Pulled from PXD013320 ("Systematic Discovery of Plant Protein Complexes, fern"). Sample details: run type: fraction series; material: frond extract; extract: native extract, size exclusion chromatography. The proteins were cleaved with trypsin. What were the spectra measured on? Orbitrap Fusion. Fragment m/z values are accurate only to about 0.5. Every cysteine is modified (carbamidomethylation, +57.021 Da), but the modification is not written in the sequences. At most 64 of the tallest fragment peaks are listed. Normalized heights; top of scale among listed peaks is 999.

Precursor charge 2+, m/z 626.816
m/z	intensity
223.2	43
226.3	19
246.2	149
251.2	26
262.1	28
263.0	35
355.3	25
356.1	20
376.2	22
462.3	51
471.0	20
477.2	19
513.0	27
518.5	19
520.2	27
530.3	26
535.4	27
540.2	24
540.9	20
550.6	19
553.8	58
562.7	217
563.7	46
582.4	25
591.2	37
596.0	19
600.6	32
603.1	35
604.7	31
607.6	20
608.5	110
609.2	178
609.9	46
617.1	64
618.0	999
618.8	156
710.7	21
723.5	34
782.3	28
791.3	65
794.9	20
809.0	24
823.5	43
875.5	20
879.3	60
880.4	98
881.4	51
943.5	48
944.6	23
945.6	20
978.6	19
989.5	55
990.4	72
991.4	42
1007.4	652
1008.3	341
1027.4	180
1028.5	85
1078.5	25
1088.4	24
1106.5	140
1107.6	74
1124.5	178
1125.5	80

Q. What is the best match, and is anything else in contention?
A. KPFGTMETDVK
Estimated confidence: 99%

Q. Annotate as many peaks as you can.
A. [(246.2, "y2"), (462.3, "y4"), (591.2, "y5"), (880.4, "y8"), (1027.4, "y9"), (1124.5, "y10"), (562.7, "y10++"), (791.3, "b7"), (1007.4, "b9"), (1106.5, "b10"), (355.3, "b3-H2O"), (989.5, "b9-H2O"), (990.4, "b9-NH3"), (1088.4, "b10-H2O"), (1078.5, "a10"), (618.0, "precursor-H2O++"), (881.4, "y8 13C"), (991.4, "b9-NH3 13C"), (1008.3, "b9 13C"), (1028.5, "y9 13C"), (1125.5, "y10 13C")]